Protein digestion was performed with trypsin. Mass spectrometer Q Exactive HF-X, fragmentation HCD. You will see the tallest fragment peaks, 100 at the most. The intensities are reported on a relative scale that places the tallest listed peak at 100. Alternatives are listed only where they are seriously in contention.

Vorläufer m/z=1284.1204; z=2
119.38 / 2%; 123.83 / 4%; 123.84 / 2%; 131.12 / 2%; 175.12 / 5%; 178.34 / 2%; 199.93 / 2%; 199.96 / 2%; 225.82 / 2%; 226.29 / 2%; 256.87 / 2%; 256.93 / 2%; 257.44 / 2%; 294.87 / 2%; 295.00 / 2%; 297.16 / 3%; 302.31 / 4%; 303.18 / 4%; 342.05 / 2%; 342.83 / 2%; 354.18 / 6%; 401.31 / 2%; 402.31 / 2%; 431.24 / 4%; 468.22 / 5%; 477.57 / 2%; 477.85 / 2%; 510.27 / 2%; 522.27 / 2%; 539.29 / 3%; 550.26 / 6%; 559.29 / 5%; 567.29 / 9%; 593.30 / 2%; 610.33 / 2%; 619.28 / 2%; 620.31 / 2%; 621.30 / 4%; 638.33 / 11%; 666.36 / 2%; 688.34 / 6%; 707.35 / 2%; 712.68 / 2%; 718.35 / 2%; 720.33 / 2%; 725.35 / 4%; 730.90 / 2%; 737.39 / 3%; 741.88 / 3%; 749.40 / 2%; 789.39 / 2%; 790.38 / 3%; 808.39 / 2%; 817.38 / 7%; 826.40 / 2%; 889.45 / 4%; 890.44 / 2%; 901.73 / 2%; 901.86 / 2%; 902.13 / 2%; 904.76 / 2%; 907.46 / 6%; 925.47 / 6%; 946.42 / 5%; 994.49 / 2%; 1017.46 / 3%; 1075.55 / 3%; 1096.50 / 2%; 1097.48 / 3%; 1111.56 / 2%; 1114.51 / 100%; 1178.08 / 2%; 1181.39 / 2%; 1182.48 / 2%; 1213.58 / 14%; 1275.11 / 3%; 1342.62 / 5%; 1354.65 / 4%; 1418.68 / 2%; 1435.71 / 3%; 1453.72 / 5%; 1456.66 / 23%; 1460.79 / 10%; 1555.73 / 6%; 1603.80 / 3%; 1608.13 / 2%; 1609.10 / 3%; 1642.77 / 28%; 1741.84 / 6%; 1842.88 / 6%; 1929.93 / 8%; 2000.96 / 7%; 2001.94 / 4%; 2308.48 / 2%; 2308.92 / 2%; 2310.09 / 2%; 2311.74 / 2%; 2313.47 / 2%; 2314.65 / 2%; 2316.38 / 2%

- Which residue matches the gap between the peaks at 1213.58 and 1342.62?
  The gap amounts to 129.04; the matching residue is glutamate (E) at residue mass 129.04.

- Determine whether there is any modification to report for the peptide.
  Yes: cyclisation to pyroglutamate on the N-terminus and a diglycine remnant of ubiquitin on K2.

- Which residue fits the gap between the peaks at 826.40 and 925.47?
  Measured gap 99.07 versus residue mass 99.07: a match to valine (V).

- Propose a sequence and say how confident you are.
  (-17.03)-QK(+114.04)NVASTVSVNEVPAEEEQQQR - high

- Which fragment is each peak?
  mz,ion
175.12,y1
303.18,y2
354.18,b2
431.24,y3
468.22,b3
539.29,a4
550.26,b4-NH3
559.29,y4
567.29,b4
610.33,a5
620.31,b5-H2O
621.30,b5-NH3
638.33,b5
688.34,y5
707.35,b6-H2O
725.35,b6
808.39,b7-H2O
817.38,y6
826.40,b7
907.46,b8-H2O
925.47,b8
946.42,y7
994.49,b9-H2O
1017.46,y8
1096.50,y9-H2O
1097.48,y9-NH3
1111.56,b10
1114.51,y9
1213.58,y10
1275.11,prec-H2O²⁺
1342.62,y11
1354.65,b12
1435.71,b13-H2O
1453.72,b13
1456.66,y12
1555.73,y13
1603.80,b15-H2O
1642.77,y14
1741.84,y15
1842.88,y16
2000.96,y18

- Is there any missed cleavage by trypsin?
  None present.